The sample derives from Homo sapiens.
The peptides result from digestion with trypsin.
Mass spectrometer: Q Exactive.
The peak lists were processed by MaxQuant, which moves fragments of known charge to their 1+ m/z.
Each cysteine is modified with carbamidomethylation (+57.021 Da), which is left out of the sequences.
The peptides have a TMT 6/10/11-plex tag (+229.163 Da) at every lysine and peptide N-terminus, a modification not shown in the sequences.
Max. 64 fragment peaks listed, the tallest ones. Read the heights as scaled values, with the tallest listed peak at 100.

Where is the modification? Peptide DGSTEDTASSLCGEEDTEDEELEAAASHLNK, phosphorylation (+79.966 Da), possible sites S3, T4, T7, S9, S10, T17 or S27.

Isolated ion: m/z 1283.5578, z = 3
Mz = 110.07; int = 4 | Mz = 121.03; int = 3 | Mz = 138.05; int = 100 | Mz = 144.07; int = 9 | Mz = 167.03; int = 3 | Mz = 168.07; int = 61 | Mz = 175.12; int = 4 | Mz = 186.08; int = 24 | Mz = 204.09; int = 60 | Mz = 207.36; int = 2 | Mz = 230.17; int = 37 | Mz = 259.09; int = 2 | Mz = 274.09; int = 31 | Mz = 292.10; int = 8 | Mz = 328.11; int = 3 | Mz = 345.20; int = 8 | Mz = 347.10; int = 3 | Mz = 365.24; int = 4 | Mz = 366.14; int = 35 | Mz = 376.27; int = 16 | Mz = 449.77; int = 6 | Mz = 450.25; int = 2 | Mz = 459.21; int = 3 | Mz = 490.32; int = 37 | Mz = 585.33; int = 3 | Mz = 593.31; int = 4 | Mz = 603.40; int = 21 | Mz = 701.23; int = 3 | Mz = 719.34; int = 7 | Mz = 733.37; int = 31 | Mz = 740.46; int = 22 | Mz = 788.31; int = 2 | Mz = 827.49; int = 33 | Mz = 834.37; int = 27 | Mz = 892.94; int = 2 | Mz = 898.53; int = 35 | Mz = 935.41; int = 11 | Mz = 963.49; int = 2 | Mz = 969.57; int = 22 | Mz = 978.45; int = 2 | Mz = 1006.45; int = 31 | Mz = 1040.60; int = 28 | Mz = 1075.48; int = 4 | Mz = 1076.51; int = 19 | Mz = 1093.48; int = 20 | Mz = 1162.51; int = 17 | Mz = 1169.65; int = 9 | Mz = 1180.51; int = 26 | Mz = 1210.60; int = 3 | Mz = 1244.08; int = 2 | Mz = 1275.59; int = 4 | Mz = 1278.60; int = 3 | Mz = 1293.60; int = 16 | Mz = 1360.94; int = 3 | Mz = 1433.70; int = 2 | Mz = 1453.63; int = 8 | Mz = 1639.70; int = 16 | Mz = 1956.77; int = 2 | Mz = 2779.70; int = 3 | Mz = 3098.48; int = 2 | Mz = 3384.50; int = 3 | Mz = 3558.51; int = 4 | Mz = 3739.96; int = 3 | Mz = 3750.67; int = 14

T17, not S10, is consistent with b10 at 1180.51, b11 at 1293.60 and b14 at 1639.70. b9 at 1093.48, b10 at 1180.51 and b14 at 1639.70: consistent with T17, not with S9. b8 at 1006.45, b9 at 1093.48 and b10 at 1180.51 can be explained by T17 but not by T7. The answer is T17, corresponding to DGSTEDTASSLCGEEDT(ph)EDEELEAAASHLNK.

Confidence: 99%
Labelled peaks: 110.07 immonium H, 230.17 cleaved tag, 259.09 internal EE, 345.20 b1, 347.10 internal CGE, 376.27 y1, 449.77 y6 2+, 490.32 y2, 585.33 y9 2+, 603.40 y3, 719.34 b5, 740.46 y4, 827.49 y5, 834.37 b6, 892.94 y14 2+, 898.53 y6, 935.41 b7, 969.57 y7, 978.45 a8, 1006.45 b8, 1040.60 y8, 1075.48 b9-H2O, 1093.48 b9, 1162.51 b10-H2O, 1169.65 y9, 1180.51 b10, 1275.59 b11-H2O, 1293.60 b11, 1453.63 b12, 1639.70 b14